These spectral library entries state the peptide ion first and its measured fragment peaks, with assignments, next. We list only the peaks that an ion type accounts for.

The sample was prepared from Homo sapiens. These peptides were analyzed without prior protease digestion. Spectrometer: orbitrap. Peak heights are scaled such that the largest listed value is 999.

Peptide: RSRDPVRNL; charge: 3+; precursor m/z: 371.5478
[86.097, 111] (imm(L/I))
[112.087, 10] (imm(R-17))
[132.102, 19] (y1)
[200.624, 65] (b3^2)
[249.624, 40] (b4-17^2)
[353.228, 13] (int. PVR)
[356.197, 15] (b6^2)
[365.874, 18] (precursor-17^3)
[383.216, 17] (b3-17)
[402.246, 18] (y3)
[425.736, 17] (b7-17^2)
[468.257, 41] (int. RDPV)
[498.243, 57] (b4-17)
[515.267, 999] (b4)
[598.366, 376] (y5)
[867.488, 21] (b7)
[964.509, 98] (b8-17)
[1112.625, 839] (precursor)
Reliability: 0.99

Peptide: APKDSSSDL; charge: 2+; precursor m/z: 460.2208
[70.065, 296] (imm(P))
[84.081, 180] (imm(K-17))
[86.097, 999] (imm(L/I))
[88.040, 111] (imm(D))
[132.102, 668] (y1)
[141.102, 227] (a2)
[169.097, 126] (b2)
[175.072, 29] (int. SS)
[203.065, 85] (int. DS)
[226.154, 77] (int. PK)
[229.118, 23] (y2-18)
[247.129, 260] (y2)
[297.193, 25] (b3)
[385.671, 21] (b8-18^2)
[412.217, 78] (b4)
[499.247, 39] (b5)
[515.243, 25] (int. PKDSS)
[568.269, 33] (b6-18)
[586.282, 51] (b6)
[655.300, 35] (b7-18)
[673.315, 101] (b7)
[751.341, 110] (y7)
[770.325, 85] (b8-18)
[788.343, 382] (b8)
[848.390, 251] (y8)
Reliability: 0.99

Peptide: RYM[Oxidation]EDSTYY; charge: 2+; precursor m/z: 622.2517
[136.076, 999] (imm(Y))
[182.081, 280] (y1)
[245.078, 11] (int. ED)
[292.177, 11] (a2)
[345.144, 97] (y2)
[356.147, 16] (b5^2)
[467.211, 12] (b3)
[596.249, 22] (b4)
[647.278, 41] (b5-64)
[711.274, 156] (b5)
[780.304, 38] (b6-18)
[798.311, 77] (b6)
[881.344, 324] (b7-18)
[899.356, 353] (b7)
[998.421, 68] (b8-64)
[1062.416, 135] (b8)
Reliability: 0.99

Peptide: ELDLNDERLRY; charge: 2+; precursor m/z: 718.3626
[136.075, 23] (imm(Y))
[215.139, 35] (a2)
[225.124, 11] (b2-18)
[340.150, 16] (b3-18)
[358.160, 12] (b3)
[736.409, 88] (y5)
[834.402, 15] (y6-17)
[948.453, 36] (y7-17)
[1061.537, 28] (y8-17)
[1078.561, 213] (y8)
[1176.568, 35] (y9-17)
[1193.584, 23] (y9)
[1254.640, 95] (b10)
[1306.674, 40] (y10)
[1435.716, 999] (precursor)
Reliability: 0.99